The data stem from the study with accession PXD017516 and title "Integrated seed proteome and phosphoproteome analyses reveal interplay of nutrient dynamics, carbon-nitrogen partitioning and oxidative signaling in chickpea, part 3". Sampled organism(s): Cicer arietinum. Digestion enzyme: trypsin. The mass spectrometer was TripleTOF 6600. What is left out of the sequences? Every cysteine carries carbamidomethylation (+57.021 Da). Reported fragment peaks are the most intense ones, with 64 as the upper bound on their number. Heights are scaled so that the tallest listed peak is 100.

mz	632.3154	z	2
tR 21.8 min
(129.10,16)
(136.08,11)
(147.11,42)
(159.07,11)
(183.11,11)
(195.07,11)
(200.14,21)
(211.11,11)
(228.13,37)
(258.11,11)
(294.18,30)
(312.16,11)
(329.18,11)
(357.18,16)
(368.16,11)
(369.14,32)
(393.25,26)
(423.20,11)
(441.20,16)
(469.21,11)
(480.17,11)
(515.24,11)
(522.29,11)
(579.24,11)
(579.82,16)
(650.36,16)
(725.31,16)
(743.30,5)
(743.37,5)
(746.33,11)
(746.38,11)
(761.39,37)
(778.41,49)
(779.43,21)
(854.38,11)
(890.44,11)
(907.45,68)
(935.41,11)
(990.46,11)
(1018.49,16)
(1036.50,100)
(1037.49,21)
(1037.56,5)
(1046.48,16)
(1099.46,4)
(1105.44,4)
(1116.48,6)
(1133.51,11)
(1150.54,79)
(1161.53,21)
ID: LNEEQQEVFK (prob. 0.99)
Chemical formula: C55H86N14O20
Error: +1.6 ppm
Intensity explained: 65%
Organism: Cicer arietinum
Neutral mass: 1262.616 Da
Residues whose order the peaks leave open: none
Assignments:
147.11: y1 +K
294.18: y2 +F
393.25: y3 +V
522.29: y4 +E
650.36: y5 +Q
778.41: y6 +Q
907.45: y7 +E
1036.50: y8 +E
1150.54: y9 +N
228.13: b2 +LN
357.18: b3 +E
129.10: y1-H2O
761.39: y6-NH3
890.44: y7-NH3
1018.49: y8-H2O
1133.51: y9-NH3
211.11: b2-NH3
725.31: b6-NH3
200.14: a2
329.18: a3
258.11: int. EQ